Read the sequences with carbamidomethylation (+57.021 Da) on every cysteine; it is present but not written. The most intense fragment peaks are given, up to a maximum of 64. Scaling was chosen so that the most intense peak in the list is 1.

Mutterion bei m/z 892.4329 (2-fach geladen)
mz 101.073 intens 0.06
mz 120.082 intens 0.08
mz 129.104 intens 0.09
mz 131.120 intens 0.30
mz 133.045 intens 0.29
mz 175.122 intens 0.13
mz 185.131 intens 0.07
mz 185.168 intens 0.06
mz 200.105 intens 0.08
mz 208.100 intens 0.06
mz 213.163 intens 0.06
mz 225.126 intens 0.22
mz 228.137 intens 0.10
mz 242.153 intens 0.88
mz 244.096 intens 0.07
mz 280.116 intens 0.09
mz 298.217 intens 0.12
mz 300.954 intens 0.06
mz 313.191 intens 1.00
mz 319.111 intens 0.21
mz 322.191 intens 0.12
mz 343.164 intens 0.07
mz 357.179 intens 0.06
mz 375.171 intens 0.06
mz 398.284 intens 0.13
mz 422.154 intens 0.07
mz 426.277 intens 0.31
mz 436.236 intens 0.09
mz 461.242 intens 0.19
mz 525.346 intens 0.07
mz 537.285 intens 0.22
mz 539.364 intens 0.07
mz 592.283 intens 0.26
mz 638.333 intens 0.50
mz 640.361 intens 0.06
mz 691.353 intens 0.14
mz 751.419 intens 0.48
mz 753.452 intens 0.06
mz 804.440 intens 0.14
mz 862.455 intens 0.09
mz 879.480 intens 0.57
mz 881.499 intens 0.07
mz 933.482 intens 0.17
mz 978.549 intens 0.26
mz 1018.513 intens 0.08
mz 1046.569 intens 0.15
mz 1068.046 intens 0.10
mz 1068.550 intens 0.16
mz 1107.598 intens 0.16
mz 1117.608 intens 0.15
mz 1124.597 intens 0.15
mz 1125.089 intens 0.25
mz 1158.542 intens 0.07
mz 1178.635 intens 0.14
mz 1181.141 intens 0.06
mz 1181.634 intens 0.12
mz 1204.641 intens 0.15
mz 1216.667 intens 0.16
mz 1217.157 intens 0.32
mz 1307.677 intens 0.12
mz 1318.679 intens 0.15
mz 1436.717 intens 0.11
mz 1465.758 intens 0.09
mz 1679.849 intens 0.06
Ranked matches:
1) SACFNSALELVMGQEK [99%]
PTMs: only the fixed ones
Precursor mass error: +13.0 ppm
Share of listed intensity explained: 21%
Bonds covered: 10 of 15
Protein: Organic hydroperoxide resistance protein (RAK27_09545, A0AAW9K668)
Organism: Carnobacterium maltaromaticum
Neutral mass: 1782.851 Da
Specificity: one end was not made by the enzyme
Fragment ions: 101.073: Imm-Q | 120.082: Imm-F | 129.104: y1-H2O | 133.045: Imm-C(cam) | 319.111: b3 | 461.242: y4 | 592.283: y5 | 691.353: y6 | 804.440: y7 | 933.482: y8 | 1046.569: y9 | 1117.608: y10 | 1204.641: y11 | 1318.679: y12 | 1465.758: y13

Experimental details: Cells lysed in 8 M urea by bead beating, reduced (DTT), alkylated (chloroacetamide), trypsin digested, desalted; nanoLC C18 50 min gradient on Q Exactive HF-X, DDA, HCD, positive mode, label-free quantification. Sample details: material: bacterial cells; medium: meat simulation medium; time: exponential growth phase. The digest was prepared with trypsin. Fragment spectra were generated by HCD and measured on Q Exactive HF-X.